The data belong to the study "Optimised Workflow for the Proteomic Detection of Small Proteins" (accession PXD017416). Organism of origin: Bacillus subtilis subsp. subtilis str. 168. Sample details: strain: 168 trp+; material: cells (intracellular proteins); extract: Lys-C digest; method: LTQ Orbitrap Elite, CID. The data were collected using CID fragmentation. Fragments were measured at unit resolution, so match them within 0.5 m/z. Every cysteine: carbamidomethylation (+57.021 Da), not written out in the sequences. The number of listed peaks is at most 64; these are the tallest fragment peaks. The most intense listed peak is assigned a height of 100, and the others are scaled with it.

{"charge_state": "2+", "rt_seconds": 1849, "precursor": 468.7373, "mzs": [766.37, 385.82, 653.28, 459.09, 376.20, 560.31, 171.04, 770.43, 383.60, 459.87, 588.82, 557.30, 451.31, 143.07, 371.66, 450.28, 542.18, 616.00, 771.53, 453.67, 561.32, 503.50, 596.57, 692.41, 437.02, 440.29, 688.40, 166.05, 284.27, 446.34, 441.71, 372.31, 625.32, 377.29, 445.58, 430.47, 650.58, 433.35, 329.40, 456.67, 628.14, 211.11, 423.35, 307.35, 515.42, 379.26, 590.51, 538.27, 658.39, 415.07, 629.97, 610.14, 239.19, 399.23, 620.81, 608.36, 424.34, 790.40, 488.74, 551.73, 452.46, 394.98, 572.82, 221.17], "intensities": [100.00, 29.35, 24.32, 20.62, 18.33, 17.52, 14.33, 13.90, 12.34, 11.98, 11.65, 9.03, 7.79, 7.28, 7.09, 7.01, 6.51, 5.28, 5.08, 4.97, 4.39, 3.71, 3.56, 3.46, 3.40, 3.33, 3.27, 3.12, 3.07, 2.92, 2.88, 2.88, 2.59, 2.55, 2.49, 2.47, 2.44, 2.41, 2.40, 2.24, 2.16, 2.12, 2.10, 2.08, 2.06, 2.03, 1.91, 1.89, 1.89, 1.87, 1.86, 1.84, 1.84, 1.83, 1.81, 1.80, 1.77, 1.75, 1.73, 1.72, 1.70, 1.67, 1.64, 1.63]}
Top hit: AVIDDFEK (high)
PTMs: none
Precursor error: +0.0 ppm
Matched intensity: 37%
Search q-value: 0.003
Precursor neutral mass: 935.460 Da
Order taken from the database: A1-V2, F6-K8
Explained peaks: y(3)+ +FEK 423.35 | y(5)+ +DD 653.28 | y(6)+ +I 766.37 | y(6)++ 383.60 | b(2)+ +AV 171.04 | b(3)+ +I 284.27 | a(2)+ 143.07